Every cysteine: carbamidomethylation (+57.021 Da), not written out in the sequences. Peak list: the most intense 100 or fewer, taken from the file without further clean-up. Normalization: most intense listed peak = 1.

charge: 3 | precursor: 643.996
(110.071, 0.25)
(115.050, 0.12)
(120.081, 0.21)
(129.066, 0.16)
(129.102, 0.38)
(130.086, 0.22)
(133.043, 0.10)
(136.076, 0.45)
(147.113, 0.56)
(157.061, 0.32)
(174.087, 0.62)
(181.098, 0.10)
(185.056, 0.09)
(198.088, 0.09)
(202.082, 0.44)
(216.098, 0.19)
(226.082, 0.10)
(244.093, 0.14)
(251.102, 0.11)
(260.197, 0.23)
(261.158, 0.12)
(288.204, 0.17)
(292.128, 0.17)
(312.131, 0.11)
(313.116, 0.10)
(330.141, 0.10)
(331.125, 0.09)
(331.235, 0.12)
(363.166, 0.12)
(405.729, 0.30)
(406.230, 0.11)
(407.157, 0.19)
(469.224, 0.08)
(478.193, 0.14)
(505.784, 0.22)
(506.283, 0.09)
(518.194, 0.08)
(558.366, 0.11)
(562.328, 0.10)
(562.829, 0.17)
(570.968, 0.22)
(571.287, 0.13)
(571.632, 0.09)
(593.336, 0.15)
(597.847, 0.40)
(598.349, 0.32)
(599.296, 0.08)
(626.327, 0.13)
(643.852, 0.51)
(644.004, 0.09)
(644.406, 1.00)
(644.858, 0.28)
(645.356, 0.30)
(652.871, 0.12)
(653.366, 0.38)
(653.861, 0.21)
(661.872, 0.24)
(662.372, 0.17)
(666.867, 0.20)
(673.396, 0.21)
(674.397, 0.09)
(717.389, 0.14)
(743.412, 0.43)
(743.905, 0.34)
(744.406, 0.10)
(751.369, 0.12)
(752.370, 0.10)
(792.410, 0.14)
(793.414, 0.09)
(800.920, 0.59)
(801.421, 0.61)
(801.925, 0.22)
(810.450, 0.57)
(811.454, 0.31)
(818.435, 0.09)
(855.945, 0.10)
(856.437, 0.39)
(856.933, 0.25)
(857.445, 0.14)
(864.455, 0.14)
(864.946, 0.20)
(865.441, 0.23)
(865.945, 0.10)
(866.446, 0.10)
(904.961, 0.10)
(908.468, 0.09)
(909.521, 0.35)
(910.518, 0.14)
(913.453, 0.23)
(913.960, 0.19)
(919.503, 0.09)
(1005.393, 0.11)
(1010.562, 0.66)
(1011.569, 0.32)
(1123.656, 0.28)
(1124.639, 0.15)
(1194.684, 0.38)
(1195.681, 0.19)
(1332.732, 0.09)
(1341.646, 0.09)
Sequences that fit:
  NSQDYQALTVHDNLAIK (0.99)
Modified residues: none
Theoretical neutral mass: 1928.9592 Da
Intensity explained: 65%
Bonds covered: 15 of 16
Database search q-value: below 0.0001
Protein's organism: Mus musculus
Precursor neutral mass: 1928.966 Da
Peak annotations:
| m/z | ion |
|---|---|
| 110.071 | imm H |
| 129.102 | y1-H2O+ |
| 130.086 | y1-NH3+ |
| 136.076 | imm Y |
| 147.113 | y1+ |
| 174.087 | a2+ |
| 185.056 | b2-NH3+ |
| 198.088 | SQ-H2O internal |
| 202.082 | b2+ |
| 216.098 | SQ internal |
| 244.093 | QD internal |
| 260.197 | y2+ |
| 292.128 | YQ internal |
| 312.131 | b3-H2O+ |
| 313.116 | b3-NH3+ |
| 330.141 | b3+ |
| 331.125 | SQD internal |
| 331.235 | y3+ |
| 363.166 | YQA internal |
| 405.729 | y7++ |
| 406.230 | y7++ M+1 |
| 407.157 | QDY internal |
| 478.193 | DYQA internal |
| 505.784 | y9++ |
| 506.283 | y9++ M+1 |
| 558.366 | y5+ |
| 562.328 | y10++ |
| 597.847 | y11++ |
| 598.349 | y11++ M+1 |
| 652.871 | y12-H2O++ |
| 653.366 | y12-NH3++ |
| 661.872 | y12++ |
| 662.372 | y12++ M+1 |
| 673.396 | y6+ |
| 674.397 | y6+ M+1 |
| 743.412 | y13++ |
| 792.410 | y14-NH3++ |
| 800.920 | y14++ |
| 801.421 | y14++ M+1 |
| 801.925 | y14++ M+2 |
| 810.450 | y7+ |
| 811.454 | y7+ M+1 |
| 855.945 | y15-H2O++ |
| 856.437 | y15-NH3++ |
| 856.933 | y15-NH3++ M+1 |
| 864.946 | y15++ |
| 865.441 | y15++ M+1 |
| 865.945 | y15++ M+2 |
| 866.446 | y15++ M+3 |
| 908.468 | y16++ |
| 909.521 | y8+ |
| 910.518 | y8+ M+1 |
| 1010.562 | y9+ |
| 1011.569 | y9+ M+1 |
| 1123.656 | y10+ |
| 1194.684 | y11+ |
| 1195.681 | y11+ M+1 |

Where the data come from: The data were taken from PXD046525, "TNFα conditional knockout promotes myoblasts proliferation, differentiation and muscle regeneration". The sample was prepared from Mus musculus. Cleavage enzyme: trypsin. Tandem mass spectra were obtained on Orbitrap Exploris 480 by means of HCD fragmentation.